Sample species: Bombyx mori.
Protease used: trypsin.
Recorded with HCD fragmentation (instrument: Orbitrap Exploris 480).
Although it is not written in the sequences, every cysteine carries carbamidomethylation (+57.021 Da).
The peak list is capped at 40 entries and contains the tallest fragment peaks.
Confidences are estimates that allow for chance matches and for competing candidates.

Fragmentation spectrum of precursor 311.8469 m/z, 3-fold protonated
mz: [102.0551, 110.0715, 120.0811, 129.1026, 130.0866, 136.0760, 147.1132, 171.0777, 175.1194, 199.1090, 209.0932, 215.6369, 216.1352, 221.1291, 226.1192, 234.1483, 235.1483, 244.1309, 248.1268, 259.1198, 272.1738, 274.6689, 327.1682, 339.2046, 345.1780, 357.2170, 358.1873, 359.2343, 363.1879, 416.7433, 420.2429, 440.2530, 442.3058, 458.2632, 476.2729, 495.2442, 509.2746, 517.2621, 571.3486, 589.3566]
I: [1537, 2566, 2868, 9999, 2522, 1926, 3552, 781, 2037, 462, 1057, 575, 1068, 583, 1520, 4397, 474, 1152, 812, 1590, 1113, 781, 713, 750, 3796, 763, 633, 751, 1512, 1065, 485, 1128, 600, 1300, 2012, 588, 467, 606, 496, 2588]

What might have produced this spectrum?
#1 TDKLLESK: 0.99

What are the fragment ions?
147.11 (y1); 234.15 (y2); 363.19 (y3); 476.27 (y4); 589.36 (y5); 359.23 (y6++); 416.74 (y7++); 345.18 (b3); 458.26 (b4); 571.35 (b5); 129.10 (y1-H2O); 130.09 (y1-NH3); 216.14 (y2-H2O); 327.17 (b3-H2O); 440.25 (b4-H2O); 244.13 (internal-DK); 357.22 (internal-DKL); 102.06 (Imm-E)

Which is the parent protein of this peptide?
Apolipophorins (A0A8R2AHC4), residues 1500 to 1507 (not unique: other genes encoding it, 2).

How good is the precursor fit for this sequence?
The error is +1.1 ppm relative to the theoretical m/z of 311.8466.

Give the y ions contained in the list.
y1, y2, y3, y4, y5, y6 and y7.